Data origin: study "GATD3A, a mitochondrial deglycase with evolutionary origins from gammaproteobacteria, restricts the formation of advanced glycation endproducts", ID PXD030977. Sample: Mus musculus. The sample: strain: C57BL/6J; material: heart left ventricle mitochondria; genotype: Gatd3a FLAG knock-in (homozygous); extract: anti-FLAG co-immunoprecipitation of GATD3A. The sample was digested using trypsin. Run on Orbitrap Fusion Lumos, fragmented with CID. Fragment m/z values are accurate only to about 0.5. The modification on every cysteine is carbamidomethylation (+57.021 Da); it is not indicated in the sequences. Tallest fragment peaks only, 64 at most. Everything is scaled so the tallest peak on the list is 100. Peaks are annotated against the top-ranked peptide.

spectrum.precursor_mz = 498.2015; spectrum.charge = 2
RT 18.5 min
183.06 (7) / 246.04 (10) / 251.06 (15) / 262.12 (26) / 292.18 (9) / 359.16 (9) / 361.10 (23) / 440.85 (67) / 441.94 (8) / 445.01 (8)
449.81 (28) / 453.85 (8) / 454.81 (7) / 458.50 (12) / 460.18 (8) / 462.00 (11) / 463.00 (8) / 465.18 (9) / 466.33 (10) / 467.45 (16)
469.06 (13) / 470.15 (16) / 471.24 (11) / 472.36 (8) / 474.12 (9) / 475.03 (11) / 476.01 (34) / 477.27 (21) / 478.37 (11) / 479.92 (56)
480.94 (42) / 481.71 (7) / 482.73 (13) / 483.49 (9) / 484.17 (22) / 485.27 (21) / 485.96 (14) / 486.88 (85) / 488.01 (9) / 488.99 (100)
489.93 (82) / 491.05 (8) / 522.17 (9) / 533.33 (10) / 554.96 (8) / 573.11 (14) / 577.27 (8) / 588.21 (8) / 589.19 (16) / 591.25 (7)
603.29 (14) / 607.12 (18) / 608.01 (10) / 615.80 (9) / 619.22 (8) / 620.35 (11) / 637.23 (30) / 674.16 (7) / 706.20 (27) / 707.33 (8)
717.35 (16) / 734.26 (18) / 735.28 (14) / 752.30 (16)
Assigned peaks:
prec-H2O++ 488.99
y2 262.12
a3 361.10
y5 607.12
b6 734.26
y3-H2O 359.16
b5 619.22
a5 591.25
ID: [+43.0058]-FPTDDDDK
Confidence: 30%
Alternatives: another sequence or form (70%)
Precursor neutral mass: 994.388 Da